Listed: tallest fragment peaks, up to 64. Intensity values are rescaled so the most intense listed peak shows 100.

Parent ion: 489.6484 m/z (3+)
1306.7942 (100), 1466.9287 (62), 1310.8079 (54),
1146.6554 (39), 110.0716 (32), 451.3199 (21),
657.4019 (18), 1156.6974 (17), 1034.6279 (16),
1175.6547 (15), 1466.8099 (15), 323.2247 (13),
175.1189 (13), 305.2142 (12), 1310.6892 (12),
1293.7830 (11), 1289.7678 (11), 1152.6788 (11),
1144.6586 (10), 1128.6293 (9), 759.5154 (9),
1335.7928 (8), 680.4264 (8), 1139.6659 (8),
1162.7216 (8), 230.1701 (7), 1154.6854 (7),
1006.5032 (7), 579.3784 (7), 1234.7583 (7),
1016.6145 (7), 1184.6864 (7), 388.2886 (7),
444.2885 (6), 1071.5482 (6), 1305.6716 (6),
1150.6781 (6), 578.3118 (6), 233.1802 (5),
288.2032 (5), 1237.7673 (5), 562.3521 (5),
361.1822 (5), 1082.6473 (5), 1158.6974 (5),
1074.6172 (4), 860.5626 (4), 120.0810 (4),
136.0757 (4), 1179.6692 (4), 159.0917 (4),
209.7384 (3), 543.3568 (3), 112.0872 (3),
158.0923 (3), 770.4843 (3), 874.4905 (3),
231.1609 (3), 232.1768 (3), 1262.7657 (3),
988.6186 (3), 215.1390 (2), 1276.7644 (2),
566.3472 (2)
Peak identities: 112.09 = R-NH3 immonium | 231.16 = b1++ | 305.21 = cleaved tag | 451.32 = y1 | 543.36 = b2-NH3 | 562.35 = y2-NH3 | 579.38 = y2 | 657.40 = b3-NH3 | 680.43 = y3 | 770.48 = b4-NH3 | 988.62 = y6-H2O | 1016.61 = b6 | 1466.93 = p
Peptide call: (tmtpro)-RVNITQK(tmtpro)
ID confidence: 90%
Mods: a TMTpro tag on the N-terminus and a TMTpro tag on K7 | Monoisotopic mass: 1465.9226 Da | Precursor mass error: +0.5 ppm | Cleavages seen: 4 of 6 | Taxon: Python bivittatus | Stretches of unproven order: V2-I4

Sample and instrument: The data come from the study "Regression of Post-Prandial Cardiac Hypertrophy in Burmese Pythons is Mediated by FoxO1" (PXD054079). Sample organism: Python bivittatus. Recorded for this sample: material: heart ventricle tissue; mixed: pooled feeding timepoints (TMT multiplex). Cleaved with trypsin. Note that the instrument was Q Exactive HF-X. Fragment m/z values are singly charged equivalents where a charge could be assigned, and as recorded otherwise.